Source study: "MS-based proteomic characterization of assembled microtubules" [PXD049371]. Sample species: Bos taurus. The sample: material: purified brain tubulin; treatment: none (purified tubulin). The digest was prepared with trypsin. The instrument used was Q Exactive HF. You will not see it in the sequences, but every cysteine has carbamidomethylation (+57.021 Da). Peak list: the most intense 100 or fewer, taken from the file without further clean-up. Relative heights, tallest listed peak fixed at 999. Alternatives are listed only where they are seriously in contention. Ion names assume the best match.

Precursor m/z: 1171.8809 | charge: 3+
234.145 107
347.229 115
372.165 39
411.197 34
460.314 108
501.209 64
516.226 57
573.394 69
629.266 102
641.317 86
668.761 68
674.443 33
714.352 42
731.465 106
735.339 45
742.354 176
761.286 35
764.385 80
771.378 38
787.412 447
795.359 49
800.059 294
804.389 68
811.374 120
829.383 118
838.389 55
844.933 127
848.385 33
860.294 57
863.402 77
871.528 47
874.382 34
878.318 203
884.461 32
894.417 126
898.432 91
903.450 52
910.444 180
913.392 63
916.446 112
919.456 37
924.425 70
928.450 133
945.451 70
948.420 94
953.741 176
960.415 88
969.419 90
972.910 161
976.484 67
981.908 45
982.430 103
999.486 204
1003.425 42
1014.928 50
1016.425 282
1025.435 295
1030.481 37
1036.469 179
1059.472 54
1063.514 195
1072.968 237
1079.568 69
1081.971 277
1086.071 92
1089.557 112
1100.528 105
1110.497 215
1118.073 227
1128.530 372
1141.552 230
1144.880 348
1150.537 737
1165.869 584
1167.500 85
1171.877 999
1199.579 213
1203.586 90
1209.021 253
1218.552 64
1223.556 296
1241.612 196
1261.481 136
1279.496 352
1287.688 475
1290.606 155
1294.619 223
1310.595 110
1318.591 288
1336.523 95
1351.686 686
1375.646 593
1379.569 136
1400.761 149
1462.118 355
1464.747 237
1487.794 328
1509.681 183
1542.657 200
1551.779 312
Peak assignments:
234.145	y2 +SK
347.229	y3 +I
460.314	y4 +L
573.394	y5 +L
674.443	y6 +T
731.465	y7 +G
1079.568	y11
1351.686	y15
1464.747	y16 +L
1551.779	y17 +S
844.933	y18^2 +H
1089.557	y22^2
1118.073	y23^2 +G
516.226	b4
878.318	b7 +SCD
1279.496	b10 +CLQ
1336.523	b11 +G
668.761	b11^2
913.392	b15^2
981.908	b16^2 +H
1025.435	b17^2 +S
1081.971	b18^2 +L
1110.497	b19^2 +G
1167.500	b21^2 +GG
1318.591	b25^2
871.528	y9-64
1287.688	y15-64
1487.794	y17-64
1086.071	y23-64^2
860.294	b7-18
1261.481	b10-18
972.910	b16-18^2
1016.425	b17-18^2
1072.968	b18-18^2
1209.021	b22-18^2
1462.118	b28-18^2
1165.869	precursor-18^3
1171.877	precursor^3
Candidates, best first:
#1 [Acetyl]-KESESCDCLQGFQLTHSLGGGTGSGM[Oxidation]GTLLISK (prob. 0.85)
Chemical formula: C145H237N41O54S3 | Calculated mass: 3512.6222 Da | Mass error: -0.4 ppm | Share of listed intensity explained: 49% | Observed mass: 3512.621 Da | Order taken from the database: K1-E4, S5-D7, C8-Q10, F12-T15, G23-G25, S32-K33